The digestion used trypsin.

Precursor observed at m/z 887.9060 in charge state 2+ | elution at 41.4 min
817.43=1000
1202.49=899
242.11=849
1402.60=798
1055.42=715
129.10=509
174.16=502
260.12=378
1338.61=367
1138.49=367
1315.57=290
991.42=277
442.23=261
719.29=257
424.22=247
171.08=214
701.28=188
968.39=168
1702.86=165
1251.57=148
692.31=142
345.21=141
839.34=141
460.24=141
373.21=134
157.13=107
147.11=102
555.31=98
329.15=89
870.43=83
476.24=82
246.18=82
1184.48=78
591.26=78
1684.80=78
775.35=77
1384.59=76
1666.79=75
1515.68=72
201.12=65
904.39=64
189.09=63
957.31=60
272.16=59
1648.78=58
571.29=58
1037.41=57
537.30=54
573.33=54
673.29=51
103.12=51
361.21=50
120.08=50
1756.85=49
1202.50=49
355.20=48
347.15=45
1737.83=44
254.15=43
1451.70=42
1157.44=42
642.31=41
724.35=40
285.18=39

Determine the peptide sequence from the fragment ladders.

The 2+ precursor at m/z 887.9060 corresponds to a neutral mass of 1773.797 Da.

Starting from water plus a proton (19.018), the y series reads from the C-terminus:
y1 147.11: +128.09 = K
y2 246.18: +99.07 = V
y3 361.21: +115.03 = D
y4 476.24: +115.03 = D
y5 591.26: +115.02 = D
y6 692.31: +101.05 = T
y7 839.34: +147.03 = M(+15.99)
y8 968.39: +129.05 = E
y9 1055.42: +87.03 = S
y10 1202.49: +147.07 = F
y11 1315.57: +113.08 = L/I
y12 1402.60: +87.03 = S
y13 1515.68: +113.08 = L/I
Step from the final y ion to the whole peptide (MH+): 259.12 = tentatively C + R, or K + M, order unknown

b ladder, starting at 1.007 for a proton, read from the N-terminus:
b2 189.09: +188.08 = tentatively S + T, order unknown
b3 260.12: +71.03 = A
b4 373.21: +113.09 = L/I
b5 460.24: +87.03 = S
b6 573.33: +113.09 = L/I

Together the steps give [188.08]ALSLFSEM(+15.99)TDDDVK, with each open stretch written as its mass. Each L may be isoleucine.

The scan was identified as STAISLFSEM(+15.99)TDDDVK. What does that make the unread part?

The gap of 188.08 is ST, calculated 188.080.
The peptide's calculated mass is 1773.798 Da.

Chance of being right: 99%
Peak labels:
147.11 → y1+
246.18 → y2+
361.21 → y3+
476.24 → y4+
591.26 → y5+
692.31 → y6+
839.34 → y7+
968.39 → y8+
1055.42 → y9+
1202.49 → y10+
1315.57 → y11+
1402.60 → y12+
1515.68 → y13+
189.09 → b2+
260.12 → b3+
373.21 → b4+
460.24 → b5+
573.33 → b6+
129.10 → y1-H2O+
775.35 → y7-CH4SO+
904.39 → y8-CH4SO+
991.42 → y9-CH4SO+
1037.41 → y9-H2O+
1138.49 → y10-CH4SO+
1184.48 → y10-H2O+
1251.57 → y11-CH4SO+
1338.61 → y12-CH4SO+
1384.59 → y12-H2O+
171.08 → b2-H2O+
242.11 → b3-H2O+
442.23 → b5-H2O+
555.31 → b6-H2O+
345.21 → a4+
201.12 → internal IS
254.15 → internal AIS-H2O
272.16 → internal AIS
120.08 → imm. F